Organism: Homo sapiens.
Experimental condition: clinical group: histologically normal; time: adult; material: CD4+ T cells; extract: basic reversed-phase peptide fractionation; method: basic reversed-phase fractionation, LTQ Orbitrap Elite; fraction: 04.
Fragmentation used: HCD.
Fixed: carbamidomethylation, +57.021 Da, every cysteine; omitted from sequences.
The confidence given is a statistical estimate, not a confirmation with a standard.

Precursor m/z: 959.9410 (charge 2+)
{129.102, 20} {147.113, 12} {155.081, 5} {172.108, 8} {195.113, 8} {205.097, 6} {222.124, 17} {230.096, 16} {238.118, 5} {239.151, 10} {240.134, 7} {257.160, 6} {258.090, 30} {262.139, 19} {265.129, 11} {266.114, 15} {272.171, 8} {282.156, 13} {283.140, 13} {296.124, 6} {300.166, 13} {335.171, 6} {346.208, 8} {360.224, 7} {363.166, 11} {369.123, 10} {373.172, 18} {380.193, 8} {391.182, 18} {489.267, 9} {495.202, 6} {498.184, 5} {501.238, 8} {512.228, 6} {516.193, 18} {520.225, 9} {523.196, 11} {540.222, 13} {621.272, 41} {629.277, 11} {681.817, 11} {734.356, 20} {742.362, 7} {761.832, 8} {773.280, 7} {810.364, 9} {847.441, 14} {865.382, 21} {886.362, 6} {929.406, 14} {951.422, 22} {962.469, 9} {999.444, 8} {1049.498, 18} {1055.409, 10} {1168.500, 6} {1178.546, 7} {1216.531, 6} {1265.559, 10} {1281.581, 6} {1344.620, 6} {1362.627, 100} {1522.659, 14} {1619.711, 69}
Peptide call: [Carbamyl]-KQPCPSESDIITEEDK
Confidence: 0.99
Not ruled out: nothing close
PTMs: carbamylation on the N-terminus | Formula: C78H127N21O33S | Precursor error: +2.5 ppm | Share of listed intensity explained: 73% | From protein: PC4 and SFRS1-interacting protein (PSIP1, O75475) | Organism: Homo sapiens | Measured neutral mass: 1917.867 Da
What each peak is:
ion	m/z
y1+	147.113
y2+	262.139
y3+	391.182
y4+	520.225
y5+	621.272
y6+	734.356
y7+	847.441
y8+	962.469
y9+	1049.498
y10+	1178.546
y12+	1362.627
y12++	681.817
y13+	1522.659
y13++	761.832
y14+	1619.711
y14++	810.364
b1+	172.108
b2+	300.166
y1-H2O+	129.102
y3-H2O+	373.172
y12-H2O+	1344.620
y15-H2O++	865.382
b2-H2O+	282.156
b2-NH3+	283.140
b3-NH3+	380.193
b4-NH3+	540.222
b9-NH3+	1055.409
b10-NH3+	1168.500
b11-NH3+	1281.581
a2+	272.171
p-NH3++	951.422
int. PC-CO	230.096
int. PC	258.090
int. PSESD	516.193
int. PSESDI	629.277